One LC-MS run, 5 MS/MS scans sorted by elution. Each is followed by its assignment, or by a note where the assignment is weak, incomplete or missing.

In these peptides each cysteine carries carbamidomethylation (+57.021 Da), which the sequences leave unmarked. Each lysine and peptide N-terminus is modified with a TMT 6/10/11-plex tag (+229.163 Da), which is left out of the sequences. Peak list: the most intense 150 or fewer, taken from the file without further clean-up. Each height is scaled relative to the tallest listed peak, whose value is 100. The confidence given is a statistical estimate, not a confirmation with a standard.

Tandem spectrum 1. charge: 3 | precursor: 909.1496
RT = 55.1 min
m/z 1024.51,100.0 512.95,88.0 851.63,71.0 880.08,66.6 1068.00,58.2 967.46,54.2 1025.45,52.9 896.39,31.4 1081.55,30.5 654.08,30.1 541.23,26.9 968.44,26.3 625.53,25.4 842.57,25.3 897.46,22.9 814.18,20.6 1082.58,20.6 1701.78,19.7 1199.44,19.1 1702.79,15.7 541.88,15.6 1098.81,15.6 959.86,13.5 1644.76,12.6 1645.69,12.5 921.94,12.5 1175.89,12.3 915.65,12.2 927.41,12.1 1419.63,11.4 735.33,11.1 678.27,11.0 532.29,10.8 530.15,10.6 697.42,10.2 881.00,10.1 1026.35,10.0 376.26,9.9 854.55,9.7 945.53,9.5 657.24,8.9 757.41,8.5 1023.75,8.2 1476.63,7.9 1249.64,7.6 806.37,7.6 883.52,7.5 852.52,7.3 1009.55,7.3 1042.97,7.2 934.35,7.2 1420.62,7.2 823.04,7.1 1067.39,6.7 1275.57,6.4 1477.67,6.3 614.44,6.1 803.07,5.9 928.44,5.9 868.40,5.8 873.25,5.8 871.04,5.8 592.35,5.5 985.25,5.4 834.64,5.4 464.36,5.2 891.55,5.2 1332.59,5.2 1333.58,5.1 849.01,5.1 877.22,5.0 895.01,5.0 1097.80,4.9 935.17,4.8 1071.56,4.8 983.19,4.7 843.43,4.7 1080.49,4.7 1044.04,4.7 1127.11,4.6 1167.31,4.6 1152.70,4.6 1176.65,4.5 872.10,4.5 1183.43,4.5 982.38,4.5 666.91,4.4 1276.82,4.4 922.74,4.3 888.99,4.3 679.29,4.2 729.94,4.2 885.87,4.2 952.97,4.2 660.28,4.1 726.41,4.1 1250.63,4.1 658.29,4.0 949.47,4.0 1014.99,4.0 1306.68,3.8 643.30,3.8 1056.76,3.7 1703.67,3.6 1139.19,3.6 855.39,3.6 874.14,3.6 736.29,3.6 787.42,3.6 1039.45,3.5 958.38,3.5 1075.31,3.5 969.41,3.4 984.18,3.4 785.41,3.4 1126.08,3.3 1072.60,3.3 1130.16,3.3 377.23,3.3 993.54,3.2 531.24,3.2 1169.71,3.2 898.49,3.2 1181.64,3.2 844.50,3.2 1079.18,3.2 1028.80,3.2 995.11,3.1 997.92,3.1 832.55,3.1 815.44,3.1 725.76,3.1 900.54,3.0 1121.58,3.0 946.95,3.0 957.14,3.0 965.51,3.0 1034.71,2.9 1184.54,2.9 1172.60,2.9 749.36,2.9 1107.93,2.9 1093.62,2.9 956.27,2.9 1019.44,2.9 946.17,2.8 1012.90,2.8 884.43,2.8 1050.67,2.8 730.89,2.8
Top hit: GEGGPP[+15.9949]GVAGPPGGSGPAGPP[+15.9949]GPQGVK
Confidence: likely
Fragment matches: [(1024.51, "y(8)+ or b(10)+"), (512.95, "y(8)++ or b(10)++"), (851.63, "y(17)++ or b(19)++"), (880.08, "y(18)++"), (967.46, "b(9)+"), (896.39, "b(8)+"), (1081.55, "y(9)+"), (654.08, "y(12)++"), (541.23, "y(9)++"), (968.44, "b(9)+ 13C"), (625.53, "y(11)++"), (842.57, "b(19)-H2O++ or y(17)-H2O++"), (897.46, "b(8)+ 13C"), (1082.58, "y(9)+ 13C"), (1701.78, "b(19)+ or y(17)+"), (1098.81, "y(23)++"), (1644.76, "b(18)+"), (1645.69, "b(18)+ 13C"), (1175.89, "b(26)++"), (915.65, "y(19)++"), (927.41, "y(7)+"), (1419.63, "b(15)+"), (532.29, "y(3)+"), (530.15, "b(4)+"), (697.42, "y(13)++"), (376.26, "y(1)+"), (757.41, "y(5)+"), (1476.63, "b(16)+"), (1249.64, "y(11)+"), (1420.62, "b(15)+ 13C"), (1275.57, "b(13)+"), (1477.67, "b(16)+ 13C"), (928.44, "y(7)+ 13C"), (1332.59, "b(14)+"), (1333.58, "b(14)+ 13C"), (1127.11, "y(24)++"), (660.28, "y(4)+"), (1250.63, "y(11)+ 13C"), (949.47, "b(9)-H2O+"), (1306.68, "y(12)+"), (377.23, "y(1)+ 13C"), (993.54, "y(21)++"), (531.24, "b(4)+ 13C"), (1121.58, "b(11)+")]

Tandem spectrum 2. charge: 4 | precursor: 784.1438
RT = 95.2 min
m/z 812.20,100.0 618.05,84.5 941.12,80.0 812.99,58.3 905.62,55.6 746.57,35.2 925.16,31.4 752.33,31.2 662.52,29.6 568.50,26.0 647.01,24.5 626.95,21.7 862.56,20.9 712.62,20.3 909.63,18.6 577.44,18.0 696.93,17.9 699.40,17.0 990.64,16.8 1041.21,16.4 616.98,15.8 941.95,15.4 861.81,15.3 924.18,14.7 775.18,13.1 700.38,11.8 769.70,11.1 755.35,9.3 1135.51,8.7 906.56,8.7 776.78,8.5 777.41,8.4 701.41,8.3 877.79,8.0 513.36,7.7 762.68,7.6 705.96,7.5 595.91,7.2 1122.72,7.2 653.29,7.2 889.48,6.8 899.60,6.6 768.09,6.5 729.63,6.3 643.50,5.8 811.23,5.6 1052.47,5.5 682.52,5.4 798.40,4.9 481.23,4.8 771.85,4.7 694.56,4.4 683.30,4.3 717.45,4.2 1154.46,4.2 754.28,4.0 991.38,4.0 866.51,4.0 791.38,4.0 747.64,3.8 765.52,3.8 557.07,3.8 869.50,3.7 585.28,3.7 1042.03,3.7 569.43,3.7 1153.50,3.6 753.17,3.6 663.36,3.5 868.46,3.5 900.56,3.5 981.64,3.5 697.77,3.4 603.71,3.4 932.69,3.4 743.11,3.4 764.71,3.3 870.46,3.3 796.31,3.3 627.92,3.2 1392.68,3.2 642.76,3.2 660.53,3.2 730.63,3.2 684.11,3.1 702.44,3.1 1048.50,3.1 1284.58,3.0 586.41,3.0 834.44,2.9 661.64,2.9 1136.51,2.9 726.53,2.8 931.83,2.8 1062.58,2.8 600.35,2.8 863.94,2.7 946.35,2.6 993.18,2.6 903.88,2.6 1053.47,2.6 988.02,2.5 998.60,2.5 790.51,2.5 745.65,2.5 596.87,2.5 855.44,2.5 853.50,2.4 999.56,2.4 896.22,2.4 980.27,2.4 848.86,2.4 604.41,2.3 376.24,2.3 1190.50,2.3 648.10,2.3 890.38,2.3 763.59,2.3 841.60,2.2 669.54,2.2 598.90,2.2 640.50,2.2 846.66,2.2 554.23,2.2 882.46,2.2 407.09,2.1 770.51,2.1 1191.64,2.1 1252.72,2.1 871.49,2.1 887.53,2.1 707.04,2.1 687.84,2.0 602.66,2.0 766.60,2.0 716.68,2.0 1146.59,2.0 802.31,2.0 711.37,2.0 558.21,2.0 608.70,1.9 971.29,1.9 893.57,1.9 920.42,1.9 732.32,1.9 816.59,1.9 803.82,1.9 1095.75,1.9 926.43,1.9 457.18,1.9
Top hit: VALSECYTVASVAEMPQNYRPHPQR selected as M+1
Confidence: very likely
PTMs: only the fixed ones
Monoisotopic mass: 3131.5484 Da
Fragment matches: [(812.20, "y(13)++"), (941.12, "y(16)++"), (905.62, "y(15)++"), (746.57, "b(12)-H2O++"), (662.52, "b(10)++"), (647.01, "y(10)++"), (626.95, "b(9)++"), (712.62, "y(11)++"), (577.44, "b(8)++"), (990.64, "y(17)++"), (1041.21, "y(18)++"), (861.81, "y(14)++"), (755.35, "b(12)++"), (1135.51, "b(8)-H2O+"), (776.78, "y(12)++"), (513.36, "b(3)+"), (889.48, "b(6)+"), (1052.47, "b(7)+"), (1153.50, "b(8)+"), (1136.51, "b(8)-H2O+ 13C"), (600.35, "b(4)+"), (1053.47, "b(7)+ 13C"), (790.51, "y(6)+"), (890.38, "b(6)+ 13C"), (1252.72, "b(9)+")]

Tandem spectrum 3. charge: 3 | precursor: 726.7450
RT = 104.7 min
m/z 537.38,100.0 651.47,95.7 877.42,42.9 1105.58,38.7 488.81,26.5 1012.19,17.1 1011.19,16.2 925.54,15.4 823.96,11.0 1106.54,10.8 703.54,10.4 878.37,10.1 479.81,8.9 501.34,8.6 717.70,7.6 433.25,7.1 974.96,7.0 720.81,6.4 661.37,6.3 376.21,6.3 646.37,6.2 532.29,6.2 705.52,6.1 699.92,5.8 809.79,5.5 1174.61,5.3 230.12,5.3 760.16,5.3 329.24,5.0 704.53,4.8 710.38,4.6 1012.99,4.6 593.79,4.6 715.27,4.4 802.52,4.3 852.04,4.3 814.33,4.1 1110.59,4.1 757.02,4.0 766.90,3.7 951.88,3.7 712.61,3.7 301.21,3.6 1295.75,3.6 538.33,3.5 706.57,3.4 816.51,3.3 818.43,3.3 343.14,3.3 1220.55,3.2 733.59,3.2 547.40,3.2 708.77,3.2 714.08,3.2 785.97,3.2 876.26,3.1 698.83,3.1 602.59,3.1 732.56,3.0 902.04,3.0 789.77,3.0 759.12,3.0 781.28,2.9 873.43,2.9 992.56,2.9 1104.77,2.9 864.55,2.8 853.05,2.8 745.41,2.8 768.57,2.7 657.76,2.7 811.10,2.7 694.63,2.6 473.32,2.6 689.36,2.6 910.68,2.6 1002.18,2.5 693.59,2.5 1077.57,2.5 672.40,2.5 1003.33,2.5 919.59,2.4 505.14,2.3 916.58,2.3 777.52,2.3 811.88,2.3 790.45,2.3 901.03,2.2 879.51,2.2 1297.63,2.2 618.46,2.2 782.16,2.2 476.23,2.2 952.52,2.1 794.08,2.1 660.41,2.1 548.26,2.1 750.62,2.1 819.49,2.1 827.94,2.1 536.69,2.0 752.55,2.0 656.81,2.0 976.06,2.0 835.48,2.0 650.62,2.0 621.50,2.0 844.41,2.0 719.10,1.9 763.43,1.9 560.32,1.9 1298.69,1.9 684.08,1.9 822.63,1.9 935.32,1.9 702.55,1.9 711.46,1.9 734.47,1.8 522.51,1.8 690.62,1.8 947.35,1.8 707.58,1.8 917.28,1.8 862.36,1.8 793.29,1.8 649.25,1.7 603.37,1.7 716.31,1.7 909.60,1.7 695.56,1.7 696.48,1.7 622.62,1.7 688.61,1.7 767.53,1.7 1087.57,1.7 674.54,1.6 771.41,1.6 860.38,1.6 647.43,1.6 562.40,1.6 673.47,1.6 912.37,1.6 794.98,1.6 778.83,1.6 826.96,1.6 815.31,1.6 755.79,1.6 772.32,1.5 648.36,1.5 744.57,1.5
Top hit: VFAVGVRN[+0.9840]IDSEEVGK
Confidence: near certain
PTMs: deamidation on N8
Monoisotopic mass: 2177.2098 Da
Fragment matches: [(537.38, "b(8)++"), (651.47, "b(10)++"), (877.42, "y(6)+"), (1105.58, "y(8)+"), (925.54, "y(15)++"), (823.96, "b(13)++"), (1106.54, "y(8)+ 13C"), (703.54, "b(5)+"), (878.37, "y(6)+ 13C"), (479.81, "b(7)++"), (433.25, "y(2)+"), (661.37, "y(4)+"), (376.21, "y(1)+"), (646.37, "b(4)+"), (532.29, "y(3)+"), (329.24, "b(1)+"), (704.53, "b(5)+ 13C"), (802.52, "b(6)+"), (766.90, "y(12)++"), (301.21, "a(1)+"), (1220.55, "y(9)+"), (873.43, "b(14)++"), (992.56, "y(7)+"), (790.45, "y(5)+"), (476.23, "b(2)+"), (647.43, "b(4)+ 13C")]

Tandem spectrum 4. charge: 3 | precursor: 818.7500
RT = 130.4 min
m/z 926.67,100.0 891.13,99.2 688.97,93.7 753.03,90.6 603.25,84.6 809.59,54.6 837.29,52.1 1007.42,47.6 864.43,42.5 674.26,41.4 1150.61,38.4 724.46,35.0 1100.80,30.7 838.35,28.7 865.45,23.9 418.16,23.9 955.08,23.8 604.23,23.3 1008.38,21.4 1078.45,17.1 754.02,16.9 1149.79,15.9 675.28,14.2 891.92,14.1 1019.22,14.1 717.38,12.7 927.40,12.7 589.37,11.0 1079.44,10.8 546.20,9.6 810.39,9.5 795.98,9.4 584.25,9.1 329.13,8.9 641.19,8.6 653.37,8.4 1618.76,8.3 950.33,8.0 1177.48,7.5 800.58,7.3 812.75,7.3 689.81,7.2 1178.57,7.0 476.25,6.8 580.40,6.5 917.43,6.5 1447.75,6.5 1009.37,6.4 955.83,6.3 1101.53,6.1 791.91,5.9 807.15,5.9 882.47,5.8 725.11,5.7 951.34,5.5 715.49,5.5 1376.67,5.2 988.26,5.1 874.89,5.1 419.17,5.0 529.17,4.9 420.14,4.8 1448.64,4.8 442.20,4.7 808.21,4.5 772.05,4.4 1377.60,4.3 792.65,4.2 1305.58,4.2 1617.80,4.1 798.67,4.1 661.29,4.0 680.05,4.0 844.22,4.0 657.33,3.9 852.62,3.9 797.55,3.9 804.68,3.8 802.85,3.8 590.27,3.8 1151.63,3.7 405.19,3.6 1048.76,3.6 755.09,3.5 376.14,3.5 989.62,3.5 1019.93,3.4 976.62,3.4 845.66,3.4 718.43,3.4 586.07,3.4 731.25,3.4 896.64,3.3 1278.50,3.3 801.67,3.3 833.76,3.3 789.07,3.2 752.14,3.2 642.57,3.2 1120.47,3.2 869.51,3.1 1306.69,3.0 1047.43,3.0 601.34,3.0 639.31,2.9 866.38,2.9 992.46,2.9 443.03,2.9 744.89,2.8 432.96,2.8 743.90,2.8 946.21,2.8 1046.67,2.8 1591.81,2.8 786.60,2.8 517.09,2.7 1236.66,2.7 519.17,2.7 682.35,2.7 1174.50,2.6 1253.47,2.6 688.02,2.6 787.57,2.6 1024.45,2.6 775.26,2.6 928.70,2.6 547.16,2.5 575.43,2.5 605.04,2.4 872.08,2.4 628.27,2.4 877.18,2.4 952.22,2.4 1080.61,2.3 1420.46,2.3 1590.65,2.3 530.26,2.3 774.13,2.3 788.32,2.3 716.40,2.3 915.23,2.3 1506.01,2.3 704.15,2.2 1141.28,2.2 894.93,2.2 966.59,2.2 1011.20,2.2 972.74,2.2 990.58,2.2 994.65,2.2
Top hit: VFLQM[+15.9949]PSEQAAGLYAGQYVH
Confidence: near certain
PTMs: oxidation on M5
Monoisotopic mass: 2453.2252 Da
Fragment matches: [(926.67, "b(15)++"), (891.13, "b(14)++"), (688.97, "b(10)++"), (753.03, "b(12)++"), (603.25, "y(5)+"), (809.59, "b(13)++"), (837.29, "y(7)+"), (1007.42, "y(9)+"), (864.43, "b(5)+"), (674.26, "y(6)+"), (724.46, "b(11)++"), (1100.80, "b(18)++"), (838.35, "y(7)+ 13C"), (865.45, "b(5)+ 13C"), (418.16, "y(3)+"), (955.08, "b(16)++"), (604.23, "y(5)+ 13C"), (1008.38, "y(9)+ 13C"), (1078.45, "y(10)+"), (675.28, "y(6)+ 13C"), (1019.22, "b(17)++"), (717.38, "b(4)+"), (589.37, "b(3)+"), (1079.44, "y(10)+ 13C"), (546.20, "y(4)+"), (795.98, "y(15)++"), (329.13, "b(1)+"), (653.37, "b(9)++"), (950.33, "y(8)+"), (1177.48, "b(8)+"), (1178.57, "b(8)+ 13C"), (476.25, "b(2)+"), (1447.75, "b(11)+"), (951.34, "y(8)+ 13C"), (1376.67, "b(10)+"), (1448.64, "b(11)+ 13C"), (1377.60, "b(10)+ 13C"), (1305.58, "b(9)+"), (1617.80, "b(13)+"), (590.27, "b(3)+ 13C"), (718.43, "b(4)+ 13C"), (1306.69, "b(9)+ 13C"), (639.31, "y(12)++"), (1591.81, "y(15)+ 13C"), (547.16, "y(4)+ 13C"), (1590.65, "y(15)+")]

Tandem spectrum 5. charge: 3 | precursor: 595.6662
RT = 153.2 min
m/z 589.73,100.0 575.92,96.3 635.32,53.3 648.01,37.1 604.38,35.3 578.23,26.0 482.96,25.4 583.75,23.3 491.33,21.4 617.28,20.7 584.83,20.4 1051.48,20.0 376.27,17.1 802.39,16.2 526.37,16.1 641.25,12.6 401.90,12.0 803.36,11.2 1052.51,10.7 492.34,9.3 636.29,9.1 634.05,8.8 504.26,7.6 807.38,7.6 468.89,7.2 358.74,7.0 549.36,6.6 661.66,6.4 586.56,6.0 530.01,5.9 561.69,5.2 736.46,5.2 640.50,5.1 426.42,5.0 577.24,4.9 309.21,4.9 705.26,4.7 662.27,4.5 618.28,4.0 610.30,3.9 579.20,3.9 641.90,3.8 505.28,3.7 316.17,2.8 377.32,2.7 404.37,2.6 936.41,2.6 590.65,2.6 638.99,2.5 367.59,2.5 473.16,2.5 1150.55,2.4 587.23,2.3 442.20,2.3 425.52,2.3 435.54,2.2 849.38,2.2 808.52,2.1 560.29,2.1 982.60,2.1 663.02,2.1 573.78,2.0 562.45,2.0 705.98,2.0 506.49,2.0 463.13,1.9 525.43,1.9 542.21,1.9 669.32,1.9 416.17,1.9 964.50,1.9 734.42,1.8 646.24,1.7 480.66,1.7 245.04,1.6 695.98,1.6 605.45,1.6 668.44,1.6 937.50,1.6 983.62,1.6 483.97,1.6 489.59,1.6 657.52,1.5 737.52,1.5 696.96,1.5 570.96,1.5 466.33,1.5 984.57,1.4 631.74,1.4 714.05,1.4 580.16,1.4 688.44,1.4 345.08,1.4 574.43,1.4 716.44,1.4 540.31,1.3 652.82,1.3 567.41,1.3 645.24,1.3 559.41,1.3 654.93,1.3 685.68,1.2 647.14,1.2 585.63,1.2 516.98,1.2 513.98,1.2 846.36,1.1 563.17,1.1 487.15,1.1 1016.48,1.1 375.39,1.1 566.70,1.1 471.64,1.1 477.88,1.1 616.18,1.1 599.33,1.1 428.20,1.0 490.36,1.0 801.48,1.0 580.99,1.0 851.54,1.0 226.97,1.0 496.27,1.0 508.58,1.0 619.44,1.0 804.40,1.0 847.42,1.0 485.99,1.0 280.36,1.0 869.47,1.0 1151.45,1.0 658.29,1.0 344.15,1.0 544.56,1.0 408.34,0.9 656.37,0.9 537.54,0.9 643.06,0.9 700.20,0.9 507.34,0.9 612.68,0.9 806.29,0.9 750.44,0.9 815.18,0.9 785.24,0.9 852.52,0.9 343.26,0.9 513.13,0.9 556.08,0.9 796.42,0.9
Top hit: LVFFAEDVGSN[+0.9840]K
Confidence: near certain
PTMs: deamidation on N11
Monoisotopic mass: 1783.9762 Da
Fragment matches: [(589.73, "precursor-H2O+++"), (575.92, "b(8)++"), (635.32, "y(4)+"), (648.01, "b(10)++"), (604.38, "b(9)++"), (578.23, "y(3)+"), (491.33, "y(2)+"), (617.28, "y(4)-H2O+"), (1051.48, "b(7)+"), (376.27, "y(1)+"), (526.37, "b(7)++"), (1052.51, "b(7)+ 13C"), (492.34, "y(2)+ 13C"), (636.29, "y(4)+ 13C"), (807.38, "b(5)+"), (468.89, "b(6)++"), (736.46, "b(4)+"), (579.20, "y(3)+ 13C"), (377.32, "y(1)+ 13C"), (936.41, "b(6)+"), (1150.55, "b(8)+"), (442.20, "b(2)+"), (849.38, "y(6)+"), (808.52, "b(5)+ 13C"), (560.29, "y(3)-H2O+"), (937.50, "b(6)+ 13C"), (737.52, "b(4)+ 13C"), (1151.45, "b(8)+ 13C")]

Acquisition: The sample is from Homo sapiens. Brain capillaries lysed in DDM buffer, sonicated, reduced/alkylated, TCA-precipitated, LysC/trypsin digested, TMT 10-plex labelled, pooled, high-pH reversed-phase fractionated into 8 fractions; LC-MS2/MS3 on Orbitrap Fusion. Protease: trypsin. Spectra from Orbitrap Fusion, fragmentation method CID. Expect fragment mass errors of up to 0.5 m/z.